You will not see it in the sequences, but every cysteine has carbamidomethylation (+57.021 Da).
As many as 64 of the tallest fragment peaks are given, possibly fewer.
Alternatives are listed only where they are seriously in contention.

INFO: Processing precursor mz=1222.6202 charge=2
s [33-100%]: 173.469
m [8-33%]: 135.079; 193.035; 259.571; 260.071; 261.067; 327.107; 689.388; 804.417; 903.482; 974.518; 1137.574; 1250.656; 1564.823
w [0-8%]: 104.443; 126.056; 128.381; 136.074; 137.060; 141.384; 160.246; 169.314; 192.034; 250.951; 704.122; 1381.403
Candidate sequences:
* YLDSTSNVGSGIIYAVN[+0.9840]NIVTSR, 0.85
* anything else, 0.15
PTMs: deamidation on N17
Formula: C106H170N28O38
Error: +1.1 ppm
Matched intensity: 38%
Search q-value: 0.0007
Protein match: Phosphorylase b kinase regulatory subunit (ROHU_015029, A0A498NR97)
Organism: Labeo rohita
Observed mass: 2443.226 Da
Order not shown by the fragments: Y1-V8, G9-I12, N18-R23
Ion assignments: Imm-Y (136.074); y6 (689.388); y7 (804.417); y8 (903.482); y9 (974.518); y10 (1137.574); y11 (1250.656); y15 (1564.823)

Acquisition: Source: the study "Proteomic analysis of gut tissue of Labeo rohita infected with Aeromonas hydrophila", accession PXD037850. The sample originates from Labeo rohita. Conditions of this sample: material: intestine tissue; treatment: vehicle (PBS injection); time: 48 hours post infection. Proteins were digested with trypsin. Fragmentation was carried out by HCD, with Orbitrap Fusion as the instrument.